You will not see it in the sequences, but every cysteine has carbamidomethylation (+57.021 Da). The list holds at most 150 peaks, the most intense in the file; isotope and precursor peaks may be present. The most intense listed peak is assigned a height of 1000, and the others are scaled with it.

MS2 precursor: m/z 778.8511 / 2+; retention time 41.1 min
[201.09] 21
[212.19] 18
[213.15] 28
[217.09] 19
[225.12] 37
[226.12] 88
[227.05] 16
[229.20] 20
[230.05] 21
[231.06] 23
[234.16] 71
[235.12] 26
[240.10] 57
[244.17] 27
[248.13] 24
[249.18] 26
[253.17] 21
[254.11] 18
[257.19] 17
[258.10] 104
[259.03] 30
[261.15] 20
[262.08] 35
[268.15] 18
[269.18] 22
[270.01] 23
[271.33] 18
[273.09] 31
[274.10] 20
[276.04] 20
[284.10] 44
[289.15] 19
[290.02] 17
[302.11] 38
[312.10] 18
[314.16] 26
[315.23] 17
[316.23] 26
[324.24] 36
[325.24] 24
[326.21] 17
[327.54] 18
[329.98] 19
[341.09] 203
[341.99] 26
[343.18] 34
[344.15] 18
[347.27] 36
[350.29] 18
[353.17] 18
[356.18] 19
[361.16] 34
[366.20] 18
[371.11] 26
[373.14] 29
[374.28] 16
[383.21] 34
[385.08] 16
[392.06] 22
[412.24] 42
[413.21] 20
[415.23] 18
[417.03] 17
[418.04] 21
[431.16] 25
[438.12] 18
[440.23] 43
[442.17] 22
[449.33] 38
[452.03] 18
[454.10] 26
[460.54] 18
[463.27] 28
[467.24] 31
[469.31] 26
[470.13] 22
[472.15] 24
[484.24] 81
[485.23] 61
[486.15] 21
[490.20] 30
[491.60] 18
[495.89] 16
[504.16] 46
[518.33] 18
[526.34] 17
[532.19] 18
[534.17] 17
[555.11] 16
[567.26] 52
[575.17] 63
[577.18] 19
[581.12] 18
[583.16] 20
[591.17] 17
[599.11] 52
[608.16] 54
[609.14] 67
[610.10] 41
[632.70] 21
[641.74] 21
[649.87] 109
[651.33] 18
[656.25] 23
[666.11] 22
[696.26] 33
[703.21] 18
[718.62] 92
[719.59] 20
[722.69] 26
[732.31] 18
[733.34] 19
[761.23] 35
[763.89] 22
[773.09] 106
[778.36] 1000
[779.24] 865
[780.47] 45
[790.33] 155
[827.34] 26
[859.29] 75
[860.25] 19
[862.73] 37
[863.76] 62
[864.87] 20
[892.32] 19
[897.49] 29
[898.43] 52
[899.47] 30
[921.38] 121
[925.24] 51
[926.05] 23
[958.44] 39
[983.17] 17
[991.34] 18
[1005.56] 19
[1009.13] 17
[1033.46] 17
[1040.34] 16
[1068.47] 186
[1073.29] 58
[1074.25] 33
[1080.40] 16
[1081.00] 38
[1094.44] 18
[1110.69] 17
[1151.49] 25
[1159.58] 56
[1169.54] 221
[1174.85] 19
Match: (-17.03)-QM(+15.99)PQDVYEGYLSK (confidence 0.90)
PTMs: cyclisation to pyroglutamate on the N-terminus and oxidation on M2 | Theoretical neutral mass: 1555.6865 Da | Explained intensity: 9%
Peak annotations: a2 at 231.06, y2 at 234.16, y3 at 347.27, b3 at 356.18, b4 at 484.24, y5 at 567.26, b5-18 at 581.12, b5 at 599.11, y11(2+) at 649.87, y6 at 696.26, y7 at 859.29, y7 13C at 860.25, y8 at 958.44

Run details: Species: Bacillus subtilis subsp. subtilis NCIB 3610 = ATCC 6051 = DSM 10. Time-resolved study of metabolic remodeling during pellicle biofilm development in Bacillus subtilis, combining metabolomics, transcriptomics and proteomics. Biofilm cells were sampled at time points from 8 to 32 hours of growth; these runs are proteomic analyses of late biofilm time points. Experimental condition: strain: NCIB 3610; material: pellicle biofilm cells; time: 28 h. Cleaved with trypsin. Note that fragmentation was by HCD. Low-resolution MS/MS; allow 0.5 m/z on fragment masses.